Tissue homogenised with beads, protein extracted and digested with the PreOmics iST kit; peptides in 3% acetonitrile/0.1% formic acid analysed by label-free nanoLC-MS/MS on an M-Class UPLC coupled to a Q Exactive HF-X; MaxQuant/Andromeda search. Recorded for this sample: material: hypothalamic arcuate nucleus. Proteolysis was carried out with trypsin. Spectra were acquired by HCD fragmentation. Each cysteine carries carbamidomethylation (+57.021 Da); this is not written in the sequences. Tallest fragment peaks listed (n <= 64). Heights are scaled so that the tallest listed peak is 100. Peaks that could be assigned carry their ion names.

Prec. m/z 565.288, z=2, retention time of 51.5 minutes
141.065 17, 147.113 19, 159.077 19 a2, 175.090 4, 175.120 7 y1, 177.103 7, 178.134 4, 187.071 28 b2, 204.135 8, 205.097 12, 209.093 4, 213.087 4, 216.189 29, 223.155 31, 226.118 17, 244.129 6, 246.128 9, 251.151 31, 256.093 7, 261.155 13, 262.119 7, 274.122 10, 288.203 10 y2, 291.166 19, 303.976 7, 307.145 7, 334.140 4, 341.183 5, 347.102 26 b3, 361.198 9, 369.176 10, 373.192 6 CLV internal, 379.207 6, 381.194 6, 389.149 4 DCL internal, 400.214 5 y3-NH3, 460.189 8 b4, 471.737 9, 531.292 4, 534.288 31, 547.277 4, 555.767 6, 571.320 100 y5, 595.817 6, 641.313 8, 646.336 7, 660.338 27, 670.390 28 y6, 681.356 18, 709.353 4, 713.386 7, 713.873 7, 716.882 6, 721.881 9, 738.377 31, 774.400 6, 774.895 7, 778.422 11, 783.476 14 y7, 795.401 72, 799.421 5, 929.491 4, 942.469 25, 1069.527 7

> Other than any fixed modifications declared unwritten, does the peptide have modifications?
No, none to report.

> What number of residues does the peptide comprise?
It contains 10 residues.

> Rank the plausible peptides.
ADCLVPGEIR
P(correct): 99%

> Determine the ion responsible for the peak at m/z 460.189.
At m/z 460.189 the ion is b4, which denotes the first 4 residues (ADCL), charge 1+.

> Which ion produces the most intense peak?
The ion at m/z 571.320 is y5, corresponding to the last 5 residues (PGEIR), charge 1+.